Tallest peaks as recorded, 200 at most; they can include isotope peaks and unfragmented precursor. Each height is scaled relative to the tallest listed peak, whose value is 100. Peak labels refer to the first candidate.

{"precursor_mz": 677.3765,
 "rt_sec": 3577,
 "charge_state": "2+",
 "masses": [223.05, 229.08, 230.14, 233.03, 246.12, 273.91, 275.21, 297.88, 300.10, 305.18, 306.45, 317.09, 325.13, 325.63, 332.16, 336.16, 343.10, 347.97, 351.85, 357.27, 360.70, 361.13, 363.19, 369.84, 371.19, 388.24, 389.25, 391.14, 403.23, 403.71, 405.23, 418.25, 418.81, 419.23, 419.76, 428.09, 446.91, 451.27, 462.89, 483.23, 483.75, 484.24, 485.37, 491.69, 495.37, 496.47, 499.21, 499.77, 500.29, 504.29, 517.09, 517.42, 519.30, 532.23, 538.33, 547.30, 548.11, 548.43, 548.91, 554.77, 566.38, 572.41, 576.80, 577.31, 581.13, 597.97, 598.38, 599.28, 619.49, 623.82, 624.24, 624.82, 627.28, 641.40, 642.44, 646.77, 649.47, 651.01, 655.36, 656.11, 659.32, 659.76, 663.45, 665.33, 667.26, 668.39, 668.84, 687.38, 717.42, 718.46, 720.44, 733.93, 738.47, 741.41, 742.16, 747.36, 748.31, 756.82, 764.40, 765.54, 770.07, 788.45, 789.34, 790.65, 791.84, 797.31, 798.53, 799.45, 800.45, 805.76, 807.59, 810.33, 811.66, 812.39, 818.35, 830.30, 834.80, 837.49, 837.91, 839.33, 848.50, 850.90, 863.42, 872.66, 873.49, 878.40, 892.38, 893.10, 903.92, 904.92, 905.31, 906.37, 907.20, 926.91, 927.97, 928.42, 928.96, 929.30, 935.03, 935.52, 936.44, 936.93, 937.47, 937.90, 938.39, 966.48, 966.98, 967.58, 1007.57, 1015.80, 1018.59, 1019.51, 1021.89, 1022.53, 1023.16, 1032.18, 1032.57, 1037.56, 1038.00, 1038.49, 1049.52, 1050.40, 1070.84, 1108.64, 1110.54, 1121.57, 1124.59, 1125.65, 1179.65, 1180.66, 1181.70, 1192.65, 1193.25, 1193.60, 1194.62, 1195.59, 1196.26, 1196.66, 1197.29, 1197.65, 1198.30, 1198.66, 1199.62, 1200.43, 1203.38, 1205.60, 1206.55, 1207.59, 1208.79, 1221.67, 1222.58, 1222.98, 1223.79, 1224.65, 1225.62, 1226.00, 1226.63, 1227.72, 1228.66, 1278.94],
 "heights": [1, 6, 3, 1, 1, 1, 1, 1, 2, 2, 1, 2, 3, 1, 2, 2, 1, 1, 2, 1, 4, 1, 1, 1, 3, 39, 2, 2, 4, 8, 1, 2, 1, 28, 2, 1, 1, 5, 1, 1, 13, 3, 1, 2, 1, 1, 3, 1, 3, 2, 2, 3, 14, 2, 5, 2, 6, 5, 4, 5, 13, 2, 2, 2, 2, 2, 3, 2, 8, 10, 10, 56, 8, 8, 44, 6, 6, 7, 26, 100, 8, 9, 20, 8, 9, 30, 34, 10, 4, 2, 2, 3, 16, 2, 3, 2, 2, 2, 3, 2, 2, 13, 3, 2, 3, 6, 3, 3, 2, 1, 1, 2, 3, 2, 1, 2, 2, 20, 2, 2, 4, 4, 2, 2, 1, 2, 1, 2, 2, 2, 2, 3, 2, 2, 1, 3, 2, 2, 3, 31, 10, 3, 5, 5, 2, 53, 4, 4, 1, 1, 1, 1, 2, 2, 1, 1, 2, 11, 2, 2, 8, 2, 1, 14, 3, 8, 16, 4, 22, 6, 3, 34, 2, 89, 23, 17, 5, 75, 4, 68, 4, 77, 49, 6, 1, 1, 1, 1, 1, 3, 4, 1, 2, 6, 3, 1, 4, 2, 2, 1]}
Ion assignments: 388.24 -> y(4); 687.38 -> y(7); 788.45 -> y(8); 935.52 -> y(9); 419.23 -> b(1); 566.38 -> b(2); 667.26 -> b(3); 738.47 -> b(4); 837.49 -> b(5); 966.48 -> b(6); 1037.56 -> b(7); 1108.64 -> b(8); 1179.65 -> b(9); 371.19 -> y(4)-17; 500.29 -> y(5)-17; 598.38 -> y(6)-18; 649.47 -> b(3)-18; 720.44 -> b(4)-18; 538.33 -> a(2); 668.84 -> prec-18^2; 389.25 -> y(4) iso1; 789.34 -> y(8) iso1; 936.44 -> y(9) iso1; 1180.66 -> b(9) iso1
Ranked matches:
- (tmtpro)-NFTAVEAAAR, 99%
Mods: a TMTpro tag on the N-terminus; Molecular formula: C53[13C]7H97N15[15N]2O18; Calculated mass: 1352.7373 Da; Precursor error: +0.8 ppm; Explained intensity: 23%; Bond coverage: 9 of 9; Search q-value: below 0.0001; Protein match: D-lactate dehydrogenase (cytochrome) (KY5_0520, A0A291Q206); Species: Streptomyces formicae; Residues whose order the peaks leave open: none

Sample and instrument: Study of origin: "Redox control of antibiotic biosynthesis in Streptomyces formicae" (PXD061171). The sample comes from Streptomyces formicae. Experimental condition: material: whole-cell biomass; medium: SFM agar; time: 5 days growth. Digested with trypsin. Acquired on Orbitrap Eclipse with CID. Fragment m/z values are accurate only to about 0.5.